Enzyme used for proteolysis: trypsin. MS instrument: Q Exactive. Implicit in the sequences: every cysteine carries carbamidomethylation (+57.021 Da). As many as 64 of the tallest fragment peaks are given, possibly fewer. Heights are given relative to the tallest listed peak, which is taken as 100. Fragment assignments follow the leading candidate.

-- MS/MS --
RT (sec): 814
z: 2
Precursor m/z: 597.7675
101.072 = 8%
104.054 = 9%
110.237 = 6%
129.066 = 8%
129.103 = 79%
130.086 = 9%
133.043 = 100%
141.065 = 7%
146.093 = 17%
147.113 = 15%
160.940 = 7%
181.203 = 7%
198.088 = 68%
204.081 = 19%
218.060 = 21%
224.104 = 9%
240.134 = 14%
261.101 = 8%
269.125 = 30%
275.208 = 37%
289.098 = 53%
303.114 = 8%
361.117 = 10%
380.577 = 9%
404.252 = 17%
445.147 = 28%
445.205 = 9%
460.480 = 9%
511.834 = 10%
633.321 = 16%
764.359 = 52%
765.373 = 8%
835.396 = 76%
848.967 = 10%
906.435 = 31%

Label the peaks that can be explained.
101.072 [a2], 104.054 [Imm-M], 129.066 [b2], 129.103 [y1-18], 130.086 [y1-17], 133.043 [Imm-C(cam)], 147.113 [y1], 218.060 [int(GC)], 261.101 [a3], 275.208 [y2], 289.098 [b3], 303.114 [int(CAA)], 361.117 [int(MND)], 404.252 [y3], 445.205 [y8-17^2], 633.321 [y5], 764.359 [y6], 835.396 [y7], 906.435 [y8]

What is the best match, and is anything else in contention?
  AGCAAMNDEKK - confident, 99%

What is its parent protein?
phenylalanine--tRNA ligase (HMPREF9195_00394, A0AA87TFL4, Treponema medium), residues 122 to 132.